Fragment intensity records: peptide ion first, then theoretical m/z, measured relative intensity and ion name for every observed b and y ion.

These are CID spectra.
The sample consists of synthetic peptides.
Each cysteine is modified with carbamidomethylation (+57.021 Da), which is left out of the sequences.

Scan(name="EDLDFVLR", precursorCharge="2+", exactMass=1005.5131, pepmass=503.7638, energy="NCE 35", masses=np.array([175.119, 245.077, 288.203, 358.161, 381.729, 387.271, 439.243, 473.188, 534.340, 620.256, 649.367, 719.325, 762.451, 832.409, 877.478]), heights=np.array([18, 7, 100, 5, 10, 92, 2, 7, 60, 7, 38, 3, 13, 3, 1]), assignment=["y(1)", "b(2)", "y(2)", "b(3)", "y(6)++", "y(3)", "y(7)++", "b(4)", "y(4)", "b(5)", "y(5)", "b(6)", "y(6)", "b(7)", "y(7)"])

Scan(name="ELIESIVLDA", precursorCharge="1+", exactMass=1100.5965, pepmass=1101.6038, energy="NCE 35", masses=np.array([356.218, 485.261, 572.293, 617.350, 685.377, 746.393, 784.445, 859.477, 897.529, 972.561, 1012.556]), heights=np.array([3, 5, 4, 3, 30, 3, 94, 4, 65, 1, 100]), assignment=["b(3)", "b(4)", "b(5)", "y(6)", "b(6)", "y(7)", "b(7)", "y(8)", "b(8)", "y(9)", "b(9)"])

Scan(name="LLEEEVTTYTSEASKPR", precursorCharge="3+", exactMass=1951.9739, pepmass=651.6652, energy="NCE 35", masses=np.array([227.175, 356.218, 485.261, 519.764, 558.336, 570.288, 614.303, 620.812, 670.346, 713.372, 734.868, 799.389, 863.910, 920.452]), heights=np.array([5, 1, 1, 2, 1, 5, 4, 11, 7, 1, 9, 19, 100, 7]), assignment=["b(2)", "b(3)", "b(4)", "y(9)++", "y(5)", "y(10)++", "b(5)", "y(11)++", "y(12)++", "b(6)", "y(13)++", "y(14)++", "y(15)++", "y(16)++"])

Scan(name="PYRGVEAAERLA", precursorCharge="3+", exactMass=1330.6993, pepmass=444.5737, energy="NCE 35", masses=np.array([203.139, 209.116, 237.627, 244.645, 261.123, 280.164, 287.161, 315.682, 351.682, 359.240, 380.203, 387.201, 417.224, 422.719, 429.738, 458.248, 474.246, 487.241, 488.283, 536.299, 559.320, 565.291, 573.314, 617.831, 621.833, 630.357, 702.357, 759.400, 773.394, 844.431]), heights=np.array([2, 1, 2, 2, 2, 16, 26, 13, 100, 24, 2, 65, 10, 18, 7, 1, 4, 10, 91, 19, 99, 15, 37, 51, 14, 68, 28, 11, 20, 2]), assignment=["y(2)", "b(3)++", "b(4)++", "y(4)++", "b(2)", "y(5)++", "b(5)++", "y(6)++", "b(6)++", "y(3)", "y(7)++", "b(7)++", "b(3)", "b(8)++", "y(8)++", "y(9)++", "b(4)", "b(9)++", "y(4)", "y(10)++", "y(5)", "b(10)++", "b(5)", "y(11)++", "b(11)++", "y(6)", "b(6)", "y(7)", "b(7)", "b(8)"])

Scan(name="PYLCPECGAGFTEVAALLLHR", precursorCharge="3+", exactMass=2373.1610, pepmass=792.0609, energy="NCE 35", masses=np.array([261.123, 312.178, 326.219, 374.207, 425.262, 511.311, 534.238, 538.346, 561.835, 631.291, 635.369, 651.430, 663.880, 699.399, 722.467, 727.909, 760.333, 807.925, 872.446, 892.573, 920.364, 920.972, 977.386, 1000.988, 1021.615, 1048.423, 1057.530, 1100.532, 1105.444, 1122.663, 1139.061, 1252.513, 1269.731, 1326.753, 1482.603]), heights=np.array([6, 2, 1, 7, 7, 2, 19, 9, 3, 2, 2, 9, 5, 3, 11, 8, 11, 5, 2, 4, 4, 100, 2, 46, 5, 9, 34, 4, 5, 4, 3, 4, 1, 2, 2]), assignment=["b(2)", "y(2)", "y(5)++", "b(3)", "y(3)", "y(9)++", "b(4)", "y(4)", "y(10)++", "b(5)", "y(11)++", "y(5)", "y(12)++", "y(13)++", "y(6)", "y(14)++", "b(6)", "y(15)++", "y(16)++", "y(8)", "b(7)", "y(17)++", "b(8)", "y(18)++", "y(9)", "b(9)", "y(19)++", "b(20)++", "b(10)", "y(10)", "y(20)++", "b(11)", "y(11)", "y(12)", "b(13)"])

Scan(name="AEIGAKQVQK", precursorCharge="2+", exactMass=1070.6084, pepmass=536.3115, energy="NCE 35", masses=np.array([201.087, 275.171, 314.171, 351.219, 371.193, 374.240, 379.730, 399.229, 436.272, 442.230, 463.259, 500.793, 502.298, 570.325, 630.393, 698.383, 701.430, 758.452, 797.452, 871.536, 925.510]), heights=np.array([10, 2, 2, 1, 2, 4, 11, 1, 100, 3, 1, 5, 6, 1, 10, 3, 5, 29, 7, 9, 10]), assignment=["b(2)", "y(2)", "b(3)", "y(6)++", "b(4)", "y(3)", "y(7)++", "b(8)++", "y(8)++", "b(5)", "b(9)++", "y(9)++", "y(4)", "b(6)", "y(5)", "b(7)", "y(6)", "y(7)", "b(8)", "y(8)", "b(9)"])

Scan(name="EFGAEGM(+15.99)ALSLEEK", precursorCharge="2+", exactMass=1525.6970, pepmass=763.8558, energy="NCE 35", masses=np.array([276.155, 277.118, 334.140, 405.177, 518.282, 534.219, 591.241, 597.290, 605.314, 625.800, 699.334, 718.398, 738.276, 789.435, 809.313, 922.398, 936.471, 993.492, 1009.430, 1122.514, 1193.572, 1250.593, 1251.556, 1380.599]), heights=np.array([10, 3, 3, 22, 25, 5, 2, 7, 100, 24, 2, 30, 6, 38, 5, 18, 12, 95, 5, 44, 4, 18, 13, 4]), assignment=["y(2)", "b(2)", "b(3)", "b(4)", "y(4)", "b(5)", "b(6)", "y(11)++", "y(5)", "y(12)++", "y(13)++", "y(6)", "b(7)", "y(7)", "b(8)", "b(9)", "y(8)", "y(9)", "b(10)", "b(11)", "y(11)", "y(12)", "b(12)", "b(13)"])

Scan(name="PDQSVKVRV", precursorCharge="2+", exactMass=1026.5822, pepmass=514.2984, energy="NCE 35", masses=np.array([213.087, 274.187, 300.713, 328.174, 341.146, 344.229, 373.256, 377.708, 408.259, 428.178, 455.759, 465.772, 501.351, 527.246, 600.419, 655.341, 687.451, 754.409, 815.510, 910.510, 930.537]), heights=np.array([12, 16, 7, 2, 28, 5, 21, 2, 82, 14, 100, 56, 63, 11, 28, 12, 37, 7, 26, 4, 7]), assignment=["b(2)", "y(2)", "y(5)++", "b(6)++", "b(3)", "y(6)++", "y(3)", "b(7)++", "y(7)++", "b(4)", "b(8)++", "y(8)++", "y(4)", "b(5)", "y(5)", "b(6)", "y(6)", "b(7)", "y(7)", "b(8)", "y(8)"])

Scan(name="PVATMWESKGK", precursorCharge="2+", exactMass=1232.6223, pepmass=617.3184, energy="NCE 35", masses=np.array([197.128, 204.134, 268.166, 332.229, 369.213, 419.261, 433.215, 483.739, 500.254, 515.755, 519.258, 544.266, 548.304, 568.792, 686.333, 734.383, 815.376, 865.424, 902.408, 966.471, 1030.503, 1037.508, 1087.524, 1136.577]), heights=np.array([16, 6, 17, 4, 11, 18, 2, 5, 12, 2, 46, 5, 18, 31, 8, 60, 11, 33, 5, 45, 15, 100, 8, 7]), assignment=["b(2)", "y(2)", "b(3)", "y(3)", "b(4)", "y(4)", "y(7)++", "y(8)++", "b(5)", "b(9)++", "y(9)++", "b(10)++", "y(5)", "y(10)++", "b(6)", "y(6)", "b(7)", "y(7)", "b(8)", "y(8)", "b(9)", "y(9)", "b(10)", "y(10)"])

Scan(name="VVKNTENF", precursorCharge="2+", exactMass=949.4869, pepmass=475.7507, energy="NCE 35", masses=np.array([166.086, 199.144, 221.145, 280.129, 327.239, 336.190, 376.682, 393.211, 409.172, 426.217, 441.282, 510.219, 542.330, 624.262, 671.372, 752.357, 785.415, 851.426]), heights=np.array([42, 28, 3, 16, 3, 3, 4, 66, 12, 5, 7, 36, 4, 9, 26, 100, 32, 5]), assignment=["y(1)", "b(2)", "b(4)++", "y(2)", "b(3)", "b(6)++", "y(6)++", "b(7)++", "y(3)", "y(7)++", "b(4)", "y(4)", "b(5)", "y(5)", "b(6)", "y(6)", "b(7)", "y(7)"])

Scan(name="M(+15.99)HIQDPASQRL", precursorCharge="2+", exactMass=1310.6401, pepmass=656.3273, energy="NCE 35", masses=np.array([285.102, 288.203, 398.186, 416.262, 503.294, 526.244, 574.331, 582.810, 590.780, 641.271, 671.383, 786.410, 809.361, 896.393, 914.469, 1024.452, 1027.553, 1164.612]), heights=np.array([18, 5, 22, 4, 5, 12, 2, 7, 12, 59, 100, 17, 4, 4, 35, 2, 26, 2]), assignment=["b(2)", "y(2)", "b(3)", "y(3)", "y(4)", "b(4)", "y(5)", "y(10)++", "b(10)++", "b(5)", "y(6)", "y(7)", "b(7)", "b(8)", "y(8)", "b(9)", "y(9)", "y(10)"])

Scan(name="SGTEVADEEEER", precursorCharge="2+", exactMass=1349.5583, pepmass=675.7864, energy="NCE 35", masses=np.array([246.108, 304.162, 375.151, 403.662, 433.204, 439.180, 474.219, 488.715, 545.257, 553.236, 562.247, 603.760, 632.270, 660.284, 691.289, 789.326, 806.316, 877.353, 918.369, 976.422, 1047.411, 1105.464, 1176.454]), heights=np.array([3, 23, 10, 1, 10, 1, 18, 2, 12, 3, 12, 11, 9, 8, 16, 5, 45, 100, 9, 32, 28, 8, 13]), assignment=["b(3)", "y(2)", "b(4)", "y(6)++", "y(3)", "y(7)++", "b(5)", "y(8)++", "b(6)", "y(9)++", "y(4)", "y(10)++", "y(11)++", "b(7)", "y(5)", "b(8)", "y(6)", "y(7)", "b(9)", "y(8)", "b(10)", "y(9)", "b(11)"])